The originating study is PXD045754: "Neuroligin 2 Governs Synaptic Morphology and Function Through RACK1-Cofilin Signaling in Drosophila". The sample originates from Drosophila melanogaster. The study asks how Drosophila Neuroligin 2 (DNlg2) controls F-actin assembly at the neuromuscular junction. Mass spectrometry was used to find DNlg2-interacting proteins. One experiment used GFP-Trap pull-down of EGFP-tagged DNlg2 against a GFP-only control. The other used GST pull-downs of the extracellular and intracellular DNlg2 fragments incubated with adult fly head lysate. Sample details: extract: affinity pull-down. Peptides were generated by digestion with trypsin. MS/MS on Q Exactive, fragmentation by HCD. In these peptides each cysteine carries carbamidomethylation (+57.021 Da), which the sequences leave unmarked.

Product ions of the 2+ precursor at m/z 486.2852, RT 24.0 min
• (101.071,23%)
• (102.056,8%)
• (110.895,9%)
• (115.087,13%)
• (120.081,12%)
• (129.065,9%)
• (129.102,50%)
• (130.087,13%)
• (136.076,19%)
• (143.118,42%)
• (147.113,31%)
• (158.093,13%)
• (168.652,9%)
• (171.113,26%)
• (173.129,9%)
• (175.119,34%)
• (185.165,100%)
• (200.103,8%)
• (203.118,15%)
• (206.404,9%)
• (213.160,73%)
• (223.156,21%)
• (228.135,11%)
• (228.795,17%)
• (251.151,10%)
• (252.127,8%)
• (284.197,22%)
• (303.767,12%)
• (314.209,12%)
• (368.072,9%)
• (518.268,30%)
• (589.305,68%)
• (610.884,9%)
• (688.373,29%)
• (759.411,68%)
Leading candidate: LVAVAGANTR
Reliability: 0.99
Elemental formula: C41H74N14O13
Calculated monoisotopic mass: 970.5560 Da
Mass error: -0.1 ppm
Explained intensity: 65%
Bonds covered: 5 of 9
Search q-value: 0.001
Neutral mass: 970.556 Da
Stretches of unproven order: L1-V2, G6-T9
Ion assignments:
y1 175.119
y5 518.268
y6 589.305
y7 688.373
y8 759.411
b2 213.160
b3 284.197
y1-NH3 158.093
a2 185.165
internal-AG-CO 101.071
internal-AG 129.065
internal-VA-CO 143.118
internal-VA 171.113
internal-AGA 200.103
internal-VAG 228.135